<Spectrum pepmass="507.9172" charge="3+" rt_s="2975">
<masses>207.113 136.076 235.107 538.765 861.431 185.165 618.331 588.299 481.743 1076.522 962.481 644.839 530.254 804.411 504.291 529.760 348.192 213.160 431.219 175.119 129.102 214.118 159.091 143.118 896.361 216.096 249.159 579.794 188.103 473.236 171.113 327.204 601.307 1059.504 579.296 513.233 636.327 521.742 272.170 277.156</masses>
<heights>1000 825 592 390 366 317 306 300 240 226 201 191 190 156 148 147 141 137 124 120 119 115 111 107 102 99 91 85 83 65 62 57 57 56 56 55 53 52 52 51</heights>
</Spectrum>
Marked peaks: 175.119 y1 +R, 272.170 y2 +P, 896.361 y7, 171.113 b2 +VA, 143.118 a2, 136.076 Y immonium
ID: VALDVKDGYC(cam)EPR
Estimated confidence: 90%
Modifications: carbamidomethylation on C10
Elemental formula: C65H104N18O22S
Monoisotopic mass: 1520.7293 Da
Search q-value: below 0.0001
Residues whose order the peaks leave open: V1-A2, L3-K6, D7-E11
Likely interfering peptide: AYLVNTGWNGSGKR, 3+, precursor 508.26. Ions: 235.107 b2, 348.192 b3, 504.291 y5, 618.331 y6, 804.411 y7, 861.431 y8, 962.481 y9, 1076.522 b10

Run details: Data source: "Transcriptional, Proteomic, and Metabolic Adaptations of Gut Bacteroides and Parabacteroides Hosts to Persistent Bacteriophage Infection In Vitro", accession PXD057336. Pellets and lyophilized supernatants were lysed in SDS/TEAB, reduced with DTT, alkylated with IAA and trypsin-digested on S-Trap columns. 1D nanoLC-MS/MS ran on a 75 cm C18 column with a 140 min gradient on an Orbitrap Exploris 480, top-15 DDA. The protease used was trypsin. Spectra from Orbitrap Exploris 480, fragmentation method HCD.